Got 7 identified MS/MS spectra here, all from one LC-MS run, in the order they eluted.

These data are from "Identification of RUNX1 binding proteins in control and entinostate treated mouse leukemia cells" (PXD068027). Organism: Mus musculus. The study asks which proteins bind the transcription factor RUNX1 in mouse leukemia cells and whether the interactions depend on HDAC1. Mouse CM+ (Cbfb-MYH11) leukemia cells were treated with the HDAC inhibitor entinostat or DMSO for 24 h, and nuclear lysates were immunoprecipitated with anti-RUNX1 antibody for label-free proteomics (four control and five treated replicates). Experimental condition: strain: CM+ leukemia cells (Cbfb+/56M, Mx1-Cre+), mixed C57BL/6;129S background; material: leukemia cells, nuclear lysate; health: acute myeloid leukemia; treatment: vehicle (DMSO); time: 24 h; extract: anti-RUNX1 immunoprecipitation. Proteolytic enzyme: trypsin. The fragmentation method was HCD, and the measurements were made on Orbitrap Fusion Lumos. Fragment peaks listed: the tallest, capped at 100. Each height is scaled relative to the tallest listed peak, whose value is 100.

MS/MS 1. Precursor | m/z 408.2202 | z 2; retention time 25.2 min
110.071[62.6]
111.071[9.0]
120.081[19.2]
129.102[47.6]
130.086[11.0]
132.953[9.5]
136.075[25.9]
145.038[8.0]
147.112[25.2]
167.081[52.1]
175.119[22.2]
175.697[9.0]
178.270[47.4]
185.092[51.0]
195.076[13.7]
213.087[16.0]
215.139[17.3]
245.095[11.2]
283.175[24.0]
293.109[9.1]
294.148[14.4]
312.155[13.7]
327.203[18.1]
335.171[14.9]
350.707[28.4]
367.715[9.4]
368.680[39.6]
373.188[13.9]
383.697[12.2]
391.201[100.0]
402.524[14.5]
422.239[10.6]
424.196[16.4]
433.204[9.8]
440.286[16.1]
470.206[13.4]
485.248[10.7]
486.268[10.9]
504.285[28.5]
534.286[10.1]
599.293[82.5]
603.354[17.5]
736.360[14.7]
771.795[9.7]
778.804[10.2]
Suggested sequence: DPVLPM(+15.99)K (prob. 0.99)
Assigned peaks: 129.102 = y1-H2O+; 130.086 = y1-NH3+; 147.112 = y1+; 185.092 = a2+; 195.076 = b2-H2O+; 213.087 = b2+; 294.148 = y2+; 312.155 = b3+; 327.203 = y3-CH4SO+; 350.707 = y6++; 373.188 = y3-H2O+; 391.201 = y3+; 440.286 = y4-CH4SO+; 504.285 = y4+; 603.354 = y5+

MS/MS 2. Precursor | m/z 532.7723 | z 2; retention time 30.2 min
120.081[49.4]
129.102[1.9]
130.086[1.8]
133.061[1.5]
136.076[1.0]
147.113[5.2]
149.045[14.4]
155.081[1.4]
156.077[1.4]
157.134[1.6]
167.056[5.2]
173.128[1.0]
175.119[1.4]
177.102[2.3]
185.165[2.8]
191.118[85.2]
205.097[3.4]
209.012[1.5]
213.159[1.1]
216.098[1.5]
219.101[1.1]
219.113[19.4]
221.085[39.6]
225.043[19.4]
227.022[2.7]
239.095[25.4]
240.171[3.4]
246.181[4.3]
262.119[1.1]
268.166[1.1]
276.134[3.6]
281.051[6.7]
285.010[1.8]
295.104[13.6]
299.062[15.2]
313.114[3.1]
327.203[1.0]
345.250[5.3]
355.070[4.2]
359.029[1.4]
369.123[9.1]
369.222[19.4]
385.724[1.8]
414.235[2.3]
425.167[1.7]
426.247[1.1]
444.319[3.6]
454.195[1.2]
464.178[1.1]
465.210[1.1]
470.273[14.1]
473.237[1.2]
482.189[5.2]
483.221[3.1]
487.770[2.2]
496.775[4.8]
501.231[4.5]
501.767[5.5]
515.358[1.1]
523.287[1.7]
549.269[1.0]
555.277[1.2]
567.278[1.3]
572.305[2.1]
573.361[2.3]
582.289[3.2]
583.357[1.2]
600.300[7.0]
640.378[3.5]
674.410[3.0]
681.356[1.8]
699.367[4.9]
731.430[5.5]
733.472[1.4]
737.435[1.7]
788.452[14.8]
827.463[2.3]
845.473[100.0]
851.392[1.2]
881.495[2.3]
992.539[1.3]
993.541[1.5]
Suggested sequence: (-17.03)-QESPGITPPR (prob. 0.90)
Assigned peaks: 175.119 = y1+; 369.222 = y3+; 425.167 = b4+; 454.195 = a5+; 464.178 = b5-H2O+; 470.273 = y4+; 482.189 = b5+; 583.357 = y5+; 640.378 = y6+; 737.435 = y7+
Likely interfering peptide: AFGGGTEVVVK, 2+, precursor 532.29. Ions: 147.113 = y1+; 219.113 = b2+; 246.181 = y2+; 276.134 = b3+; 345.250 = y3+; 444.319 = y4+; 573.361 = y5+; 674.410 = y6+; 731.430 = y7+; 788.452 = y8+; 845.473 = y9+; 992.539 = y10+

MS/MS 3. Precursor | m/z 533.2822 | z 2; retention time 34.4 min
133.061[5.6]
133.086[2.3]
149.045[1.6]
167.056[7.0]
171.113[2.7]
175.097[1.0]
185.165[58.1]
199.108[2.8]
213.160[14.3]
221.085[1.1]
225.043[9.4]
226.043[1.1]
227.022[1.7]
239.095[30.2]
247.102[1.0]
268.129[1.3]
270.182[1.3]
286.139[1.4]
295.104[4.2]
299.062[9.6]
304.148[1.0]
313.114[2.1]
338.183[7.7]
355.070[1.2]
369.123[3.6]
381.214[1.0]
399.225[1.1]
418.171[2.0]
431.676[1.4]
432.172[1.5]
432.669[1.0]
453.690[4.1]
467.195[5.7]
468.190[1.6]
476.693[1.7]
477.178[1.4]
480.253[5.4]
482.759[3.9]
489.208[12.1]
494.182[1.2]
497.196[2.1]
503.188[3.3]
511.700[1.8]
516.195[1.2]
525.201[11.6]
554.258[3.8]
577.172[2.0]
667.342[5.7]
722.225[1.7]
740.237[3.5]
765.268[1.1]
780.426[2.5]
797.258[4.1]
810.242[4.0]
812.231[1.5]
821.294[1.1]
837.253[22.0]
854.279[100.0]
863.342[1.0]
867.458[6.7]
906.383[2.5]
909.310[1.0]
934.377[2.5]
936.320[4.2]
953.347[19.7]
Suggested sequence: TPSLITDYR (prob. 0.90)
Assigned peaks: 171.113 = a2+; 199.108 = b2+; 268.129 = b3-H2O+; 286.139 = b3+; 338.183 = y2+; 381.214 = b4-H2O+; 399.225 = b4+; 482.759 = y8++; 554.258 = y4+; 667.342 = y5+; 780.426 = y6+; 867.458 = y7+

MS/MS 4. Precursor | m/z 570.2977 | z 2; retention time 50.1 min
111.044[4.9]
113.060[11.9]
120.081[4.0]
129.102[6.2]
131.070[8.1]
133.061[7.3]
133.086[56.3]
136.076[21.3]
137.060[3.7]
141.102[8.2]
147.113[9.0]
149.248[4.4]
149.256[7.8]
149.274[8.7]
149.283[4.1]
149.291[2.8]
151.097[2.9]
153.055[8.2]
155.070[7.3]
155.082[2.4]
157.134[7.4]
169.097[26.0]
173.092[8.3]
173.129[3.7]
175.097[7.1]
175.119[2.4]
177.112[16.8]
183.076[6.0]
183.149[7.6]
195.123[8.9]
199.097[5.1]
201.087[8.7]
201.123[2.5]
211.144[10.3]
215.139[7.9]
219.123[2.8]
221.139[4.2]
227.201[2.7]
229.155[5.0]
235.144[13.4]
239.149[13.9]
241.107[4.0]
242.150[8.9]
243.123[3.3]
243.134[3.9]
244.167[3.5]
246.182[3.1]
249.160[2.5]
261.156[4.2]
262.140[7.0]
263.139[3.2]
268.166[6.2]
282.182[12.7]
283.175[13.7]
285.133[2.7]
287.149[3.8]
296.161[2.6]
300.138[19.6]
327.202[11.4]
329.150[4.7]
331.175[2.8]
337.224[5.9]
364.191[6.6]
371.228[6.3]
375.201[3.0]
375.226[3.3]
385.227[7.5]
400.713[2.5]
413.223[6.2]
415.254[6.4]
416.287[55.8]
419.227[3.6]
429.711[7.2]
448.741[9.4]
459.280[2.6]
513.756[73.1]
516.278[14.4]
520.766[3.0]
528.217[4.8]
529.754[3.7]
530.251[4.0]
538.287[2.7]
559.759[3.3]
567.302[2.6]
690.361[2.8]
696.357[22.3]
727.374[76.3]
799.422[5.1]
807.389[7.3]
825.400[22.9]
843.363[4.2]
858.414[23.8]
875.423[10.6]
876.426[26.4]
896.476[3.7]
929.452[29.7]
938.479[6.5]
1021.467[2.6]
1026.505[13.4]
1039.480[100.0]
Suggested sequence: IPAMPNPSANK (prob. 0.99)
Assigned peaks: 129.102 = y1-H2O+; 147.113 = y1+; 183.149 = a2+; 211.144 = b2+; 261.156 = y2+; 282.182 = b3+; 300.138 = int PAM; 364.191 = y7++; 385.227 = a4+; 413.223 = b4+; 419.227 = y4+; 429.711 = y8++; 513.756 = y10++; 516.278 = y5+; 727.374 = y7+; 858.414 = y8+; 929.452 = y9+; 1026.505 = y10+

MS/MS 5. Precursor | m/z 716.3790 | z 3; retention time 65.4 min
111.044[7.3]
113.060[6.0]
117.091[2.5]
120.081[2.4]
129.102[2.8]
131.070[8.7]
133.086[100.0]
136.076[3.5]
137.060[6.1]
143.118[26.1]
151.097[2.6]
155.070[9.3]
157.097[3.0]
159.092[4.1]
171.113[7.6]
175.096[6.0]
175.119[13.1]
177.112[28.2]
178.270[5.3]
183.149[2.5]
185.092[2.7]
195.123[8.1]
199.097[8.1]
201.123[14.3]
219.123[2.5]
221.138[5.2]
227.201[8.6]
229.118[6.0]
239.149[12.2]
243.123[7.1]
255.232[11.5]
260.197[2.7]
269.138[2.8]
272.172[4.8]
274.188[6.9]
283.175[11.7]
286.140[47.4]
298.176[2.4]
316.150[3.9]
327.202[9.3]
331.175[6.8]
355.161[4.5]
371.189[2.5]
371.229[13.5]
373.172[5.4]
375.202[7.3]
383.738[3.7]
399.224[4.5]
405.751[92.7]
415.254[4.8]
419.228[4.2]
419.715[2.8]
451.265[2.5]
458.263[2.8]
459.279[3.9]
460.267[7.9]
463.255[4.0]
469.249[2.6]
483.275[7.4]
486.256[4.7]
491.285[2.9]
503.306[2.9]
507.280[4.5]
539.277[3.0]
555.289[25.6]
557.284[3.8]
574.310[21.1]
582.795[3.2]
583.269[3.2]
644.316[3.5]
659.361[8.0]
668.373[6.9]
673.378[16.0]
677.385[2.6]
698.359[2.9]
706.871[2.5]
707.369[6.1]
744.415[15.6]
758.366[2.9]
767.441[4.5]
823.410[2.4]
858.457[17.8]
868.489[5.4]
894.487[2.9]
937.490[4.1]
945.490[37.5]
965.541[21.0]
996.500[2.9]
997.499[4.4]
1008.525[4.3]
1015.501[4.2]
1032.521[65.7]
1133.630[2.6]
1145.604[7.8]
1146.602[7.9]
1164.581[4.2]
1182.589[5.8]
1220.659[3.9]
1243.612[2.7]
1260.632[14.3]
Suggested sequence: SPPGHPAPPVASSPTVIPGEPR (prob. 0.90)
Assigned peaks: 157.097 = a2+; 175.119 = y1+; 185.092 = b2+; 272.172 = y2+; 371.189 = b8++; 419.715 = b9++; 469.249 = b10++; 483.275 = y9++; 539.277 = b12-H2O++; 555.289 = y5+; 582.795 = b13-H2O++; 644.316 = b7+; 668.373 = y6+; 767.441 = y7+; 868.489 = y8+; 937.490 = b10+; 965.541 = y9+; 1008.525 = b11+; 1164.581 = b13-H2O+; 1182.589 = b13+

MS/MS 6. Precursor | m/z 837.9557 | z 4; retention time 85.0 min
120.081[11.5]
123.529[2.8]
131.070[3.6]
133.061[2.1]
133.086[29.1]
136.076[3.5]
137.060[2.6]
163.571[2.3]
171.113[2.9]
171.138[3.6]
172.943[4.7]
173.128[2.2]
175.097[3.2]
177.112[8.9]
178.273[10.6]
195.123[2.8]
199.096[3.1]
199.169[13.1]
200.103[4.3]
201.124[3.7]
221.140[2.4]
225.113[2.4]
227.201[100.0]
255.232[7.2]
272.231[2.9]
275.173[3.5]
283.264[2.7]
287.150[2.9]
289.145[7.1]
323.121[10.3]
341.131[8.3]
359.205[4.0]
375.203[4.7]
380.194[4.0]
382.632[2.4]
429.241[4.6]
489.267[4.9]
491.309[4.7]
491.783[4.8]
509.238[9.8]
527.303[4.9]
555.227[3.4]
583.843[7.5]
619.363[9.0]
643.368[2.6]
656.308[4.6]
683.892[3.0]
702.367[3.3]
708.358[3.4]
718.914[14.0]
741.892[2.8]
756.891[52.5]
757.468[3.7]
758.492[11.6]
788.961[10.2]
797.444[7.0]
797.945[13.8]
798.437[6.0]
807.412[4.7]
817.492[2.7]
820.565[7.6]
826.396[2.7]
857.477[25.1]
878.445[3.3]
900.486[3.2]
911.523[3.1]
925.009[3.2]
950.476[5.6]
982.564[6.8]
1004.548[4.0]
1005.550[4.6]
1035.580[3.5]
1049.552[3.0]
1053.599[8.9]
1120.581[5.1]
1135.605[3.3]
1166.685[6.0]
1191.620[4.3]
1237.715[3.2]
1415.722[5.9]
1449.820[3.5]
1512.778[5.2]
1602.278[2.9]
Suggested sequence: LGLAEQSVLAALAQAVSLTPPGQEFPTAVVDAGK (prob. 0.90)
Assigned peaks: 120.081 = immonium F; 171.113 = b2+; 275.173 = y3+; 380.194 = int PPGQ; 429.241 = y9++; 489.267 = y5+; 509.238 = int PPGQE; 656.308 = int PPGQEF; 708.358 = y14++; 756.891 = y15++; 798.437 = b8+; 807.412 = y16++; 857.477 = y9+; 911.523 = b9+; 982.564 = b10+; 1004.548 = y10+; 1005.550 = y10+ isotope; 1035.580 = b11-H2O+; 1053.599 = b11+; 1166.685 = b12+; 1237.715 = b13+; 1415.722 = y14+; 1512.778 = y15+
Likely interfering peptide: GYDFAAVLEWFAER, 2+, precursor 837.40. Ions: 375.203 = y3+; 950.476 = y7+; 1049.552 = y8+; 1120.581 = y9+; 1191.620 = y10+

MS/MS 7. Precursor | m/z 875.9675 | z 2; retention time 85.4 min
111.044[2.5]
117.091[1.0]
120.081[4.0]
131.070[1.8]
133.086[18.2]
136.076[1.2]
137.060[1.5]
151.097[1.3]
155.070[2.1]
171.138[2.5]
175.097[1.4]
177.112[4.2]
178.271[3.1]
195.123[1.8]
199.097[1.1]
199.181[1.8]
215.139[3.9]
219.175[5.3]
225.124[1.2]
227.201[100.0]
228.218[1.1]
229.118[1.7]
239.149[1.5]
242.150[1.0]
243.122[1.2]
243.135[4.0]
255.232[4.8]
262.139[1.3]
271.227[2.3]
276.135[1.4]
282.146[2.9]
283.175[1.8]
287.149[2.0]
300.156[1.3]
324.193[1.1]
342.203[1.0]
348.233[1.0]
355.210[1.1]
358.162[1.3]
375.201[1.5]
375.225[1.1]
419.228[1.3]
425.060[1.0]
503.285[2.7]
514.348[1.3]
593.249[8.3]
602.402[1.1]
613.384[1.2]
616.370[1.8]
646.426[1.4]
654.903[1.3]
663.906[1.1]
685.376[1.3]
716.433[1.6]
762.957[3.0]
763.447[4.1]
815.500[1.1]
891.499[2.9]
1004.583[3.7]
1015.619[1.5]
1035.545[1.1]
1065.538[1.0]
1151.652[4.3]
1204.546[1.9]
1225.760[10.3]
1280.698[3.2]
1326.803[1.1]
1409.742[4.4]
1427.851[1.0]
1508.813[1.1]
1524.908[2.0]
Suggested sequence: ELVEEFLQFLQLDK (prob. 0.99)
Assigned peaks: 120.081 = immonium F; 215.139 = a2+; 225.124 = b2-H2O+; 243.135 = b2+; 262.139 = y2+; 324.193 = b3-H2O+; 342.203 = b3+; 375.225 = y3+; 503.285 = y4+; 616.370 = y5+; 763.447 = y6+; 891.499 = y7+; 1004.583 = y8+; 1151.652 = y9+; 1280.698 = y10+; 1409.742 = y11+; 1508.813 = y12+